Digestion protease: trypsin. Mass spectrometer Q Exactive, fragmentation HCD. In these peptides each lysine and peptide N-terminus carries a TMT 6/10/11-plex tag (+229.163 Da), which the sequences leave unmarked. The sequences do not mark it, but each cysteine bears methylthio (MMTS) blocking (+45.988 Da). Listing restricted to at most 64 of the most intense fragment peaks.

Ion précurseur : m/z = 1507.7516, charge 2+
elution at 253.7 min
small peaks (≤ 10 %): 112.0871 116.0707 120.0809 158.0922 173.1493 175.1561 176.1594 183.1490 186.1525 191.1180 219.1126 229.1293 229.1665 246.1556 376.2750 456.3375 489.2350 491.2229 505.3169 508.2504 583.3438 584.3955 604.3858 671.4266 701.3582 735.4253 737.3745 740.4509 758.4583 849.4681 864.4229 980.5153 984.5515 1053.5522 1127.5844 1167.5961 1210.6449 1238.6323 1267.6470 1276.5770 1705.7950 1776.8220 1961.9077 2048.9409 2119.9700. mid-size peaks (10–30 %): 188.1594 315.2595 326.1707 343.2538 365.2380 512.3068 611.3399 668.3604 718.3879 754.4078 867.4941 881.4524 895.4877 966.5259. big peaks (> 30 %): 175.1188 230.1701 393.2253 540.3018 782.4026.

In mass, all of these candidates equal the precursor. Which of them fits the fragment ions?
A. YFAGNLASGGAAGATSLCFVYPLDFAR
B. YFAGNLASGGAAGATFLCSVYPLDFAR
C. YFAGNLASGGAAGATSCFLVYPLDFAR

A, namely YFAGNLASGGAAGATSLCFVYPLDFAR.

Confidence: firm, 99%
Fragment matches: Imm-R-NH3 at 112.09, Imm-F at 120.08, y1-NH3 at 158.09, y1 at 175.12, FA-CO internal at 191.12, FA internal at 219.11, y2-NH3 at 229.13, intact tag at 230.17, y2 at 246.16, PLD internal at 326.17, a1 at 365.24, y3 at 393.23, YPLD internal at 489.24, y4-NH3 at 491.22, y4 at 508.25, a2 at 512.31, b2 at 540.30, a3 at 583.34, b3 at 611.34, b4 at 668.36, y6-NH3 at 701.36, y6 at 718.39, a5 at 754.41, b5 at 782.40, y7-NH3 at 864.42, a6 at 867.49, y7 at 881.45, b6 at 895.49, b7 at 966.53, y8 at 980.52, b8 at 1053.55, y9 at 1127.58, b10 at 1167.60, a11 at 1210.64, b11 at 1238.63, y10 at 1276.58, y15 at 1705.80, y16 at 1776.82, y19 at 1961.91, y20 at 2048.94, y21 at 2119.97